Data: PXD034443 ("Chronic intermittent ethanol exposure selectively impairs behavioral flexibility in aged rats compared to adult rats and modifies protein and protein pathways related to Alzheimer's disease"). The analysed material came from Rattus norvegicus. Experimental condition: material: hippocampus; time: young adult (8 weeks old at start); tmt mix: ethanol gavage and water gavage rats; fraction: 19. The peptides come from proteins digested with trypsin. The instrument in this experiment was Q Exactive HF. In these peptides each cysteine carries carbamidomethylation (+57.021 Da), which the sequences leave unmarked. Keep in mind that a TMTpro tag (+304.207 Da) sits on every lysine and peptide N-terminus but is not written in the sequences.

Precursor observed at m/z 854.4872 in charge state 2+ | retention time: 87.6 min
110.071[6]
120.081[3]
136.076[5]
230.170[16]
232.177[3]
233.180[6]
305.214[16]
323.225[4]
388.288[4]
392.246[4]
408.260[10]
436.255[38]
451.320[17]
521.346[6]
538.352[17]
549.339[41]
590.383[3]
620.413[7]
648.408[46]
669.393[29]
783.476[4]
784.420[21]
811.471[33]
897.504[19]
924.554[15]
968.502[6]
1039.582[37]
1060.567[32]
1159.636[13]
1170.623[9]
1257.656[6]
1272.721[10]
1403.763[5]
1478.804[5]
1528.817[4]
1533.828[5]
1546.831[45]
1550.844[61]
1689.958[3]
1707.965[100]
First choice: MLVYLDMSK
Probability correct: 99%
Modified residues: only the fixed ones
Theoretical neutral mass: 1706.9596 Da
Precursor error: +0.1 ppm
Backbone bonds with an ion: 8 of 8
Precursor neutral mass: 1706.960 Da
Residues the ladder does not order: none
Peak labels:
110.071[6] (unassigned)
120.081[3] (unassigned)
136.076[5] (imm(Y))
230.170[16] (unassigned)
232.177[3] (unassigned)
233.180[6] (unassigned)
305.214[16] (intact tag)
323.225[4] (unassigned)
388.288[4] (unassigned)
392.246[4] (unassigned)
408.260[10] (a1+)
436.255[38] (b1+)
451.320[17] (y1+)
521.346[6] (a2+)
538.352[17] (y2+)
549.339[41] (b2+)
590.383[3] (unassigned)
620.413[7] (a3+)
648.408[46] (b3+)
669.393[29] (y3+)
783.476[4] (a4+)
784.420[21] (y4+)
811.471[33] (b4+)
897.504[19] (y5+)
924.554[15] (b5+)
968.502[6] (unassigned)
1039.582[37] (b6+)
1060.567[32] (y6+)
1159.636[13] (y7+)
1170.623[9] (b7+)
1257.656[6] (b8+)
1272.721[10] (y8+)
1403.763[5] (unassigned)
1478.804[5] (unassigned)
1528.817[4] (unassigned)
1533.828[5] (unassigned)
1546.831[45] (unassigned)
1550.844[61] (unassigned)
1689.958[3] (unassigned)
1707.965[100] (precursor+)